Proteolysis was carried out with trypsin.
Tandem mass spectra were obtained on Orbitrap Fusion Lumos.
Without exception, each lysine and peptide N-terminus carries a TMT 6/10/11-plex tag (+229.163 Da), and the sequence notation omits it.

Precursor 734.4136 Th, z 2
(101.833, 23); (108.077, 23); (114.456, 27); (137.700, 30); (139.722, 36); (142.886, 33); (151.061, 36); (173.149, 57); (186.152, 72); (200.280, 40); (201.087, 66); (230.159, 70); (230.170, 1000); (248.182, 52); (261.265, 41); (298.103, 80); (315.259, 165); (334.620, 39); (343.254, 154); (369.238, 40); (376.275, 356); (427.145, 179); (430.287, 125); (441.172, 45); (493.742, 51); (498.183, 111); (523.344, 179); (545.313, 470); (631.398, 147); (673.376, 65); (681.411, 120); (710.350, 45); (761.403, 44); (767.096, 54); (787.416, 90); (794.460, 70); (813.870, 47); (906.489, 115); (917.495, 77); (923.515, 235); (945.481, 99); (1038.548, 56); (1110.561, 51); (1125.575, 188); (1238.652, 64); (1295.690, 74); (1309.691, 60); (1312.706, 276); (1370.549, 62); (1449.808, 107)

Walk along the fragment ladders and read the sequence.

Charge 2+ and m/z 734.4136 put the neutral mass of the precursor at 1466.813 Da.

Starting from water plus a proton (19.018), the y series reads from the C-terminus:
y1 376.275: +357.257 = K(+229.16)
y2 523.344: +147.069 = F
y4 681.411: +158.067 = a gap (could be A + S, or G + T, in either order)
y6 923.515: +242.104 = a gap (could be N + Q, in either order)
y7 1038.548: +115.033 = D
y8 1125.575: +87.027 = S
MH+ minus the last y ion: 342.24 = L/I with the terminal +229.16

We read the b series from the N-terminus, starting from a proton (1.007):
b1 343.254: +342.247 = L/I with the terminal +229.16
b2 430.287: +87.033 = S
b3 545.313: +115.026 = D
b4 673.376: +128.063 = Q
b5 787.416: +114.040 = N
b7 945.481: +158.065 = a gap (could be A + S, or G + T, in either order)
Going from the last b ion to the whole peptide (MH+ minus water): 504.33 = a gap (could be F + K(+229.16), in either order)

Result: LSDQN[158.065]FK, incomplete where a mass is shown. I and L are not distinguished.

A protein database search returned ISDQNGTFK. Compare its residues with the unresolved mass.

158.065 = GT (calculated 158.069)
The whole peptide comes to 1466.813 Da, against 1466.813 measured.

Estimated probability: 0.99
What each peak is: 376.275 is y1; 523.344 is y2; 681.411 is y4; 923.515 is y6; 1038.548 is y7; 1125.575 is y8; 343.254 is b1; 430.287 is b2; 545.313 is b3; 673.376 is b4; 787.416 is b5; 945.481 is b7; 906.489 is y6-NH3; 315.259 is a1; 917.495 is a7; 230.170 is whole tag